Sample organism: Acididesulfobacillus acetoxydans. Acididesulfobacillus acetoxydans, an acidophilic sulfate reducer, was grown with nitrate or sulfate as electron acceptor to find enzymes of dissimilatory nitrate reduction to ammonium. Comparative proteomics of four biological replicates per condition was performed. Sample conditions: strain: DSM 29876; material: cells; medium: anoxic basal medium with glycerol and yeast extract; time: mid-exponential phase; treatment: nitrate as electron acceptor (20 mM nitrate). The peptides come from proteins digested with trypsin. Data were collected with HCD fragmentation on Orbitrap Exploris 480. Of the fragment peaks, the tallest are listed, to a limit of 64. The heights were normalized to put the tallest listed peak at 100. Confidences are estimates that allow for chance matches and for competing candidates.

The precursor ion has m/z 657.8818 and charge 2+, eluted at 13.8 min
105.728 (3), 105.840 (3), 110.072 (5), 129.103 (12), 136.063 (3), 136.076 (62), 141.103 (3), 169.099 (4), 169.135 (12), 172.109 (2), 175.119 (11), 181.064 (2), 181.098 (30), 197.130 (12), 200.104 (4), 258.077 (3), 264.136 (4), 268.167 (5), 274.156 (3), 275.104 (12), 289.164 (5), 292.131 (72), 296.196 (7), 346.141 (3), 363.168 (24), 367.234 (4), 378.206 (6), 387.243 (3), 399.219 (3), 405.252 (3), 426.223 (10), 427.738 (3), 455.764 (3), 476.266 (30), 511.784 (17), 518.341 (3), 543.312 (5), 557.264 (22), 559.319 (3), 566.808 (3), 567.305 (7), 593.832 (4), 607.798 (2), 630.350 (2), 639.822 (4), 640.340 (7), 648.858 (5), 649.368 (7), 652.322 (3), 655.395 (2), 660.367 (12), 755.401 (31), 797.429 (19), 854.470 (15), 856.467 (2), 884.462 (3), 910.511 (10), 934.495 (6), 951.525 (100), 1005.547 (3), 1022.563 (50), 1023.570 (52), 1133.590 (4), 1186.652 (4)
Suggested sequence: KYLLHTVVADR (99%)
Modifications: none
Monoisotopic mass: 1313.7456 Da
Error: +2.6 ppm
Intensity explained: 20%
Protein match: Multimeric flavodoxin WrbA (DEACI_2488, A0A8S0W8F9)
Protein positions: 109-119
Order not fixed by the main ion series: Y2-L3, V7-D10
Peak identities:
110.072  imm. H
136.076  imm. Y
175.119  y1
274.156  b2-H2O
387.243  b3-H2O
399.219  y7++
405.252  b3
455.764  y8++
518.341  b4
559.319  y5
593.832  y10++
649.368  prec-NH3++
655.395  b5
660.367  y6
797.429  y7
910.511  y8
1186.652  y10
Apparently also in the isolation window: YQAPVVVMHNR [z=2] - y2 289.164, b2 292.131, b3 363.168, y3 426.223, y4 557.264, y6 755.401, y7 854.470, y8 951.525, y9 1022.563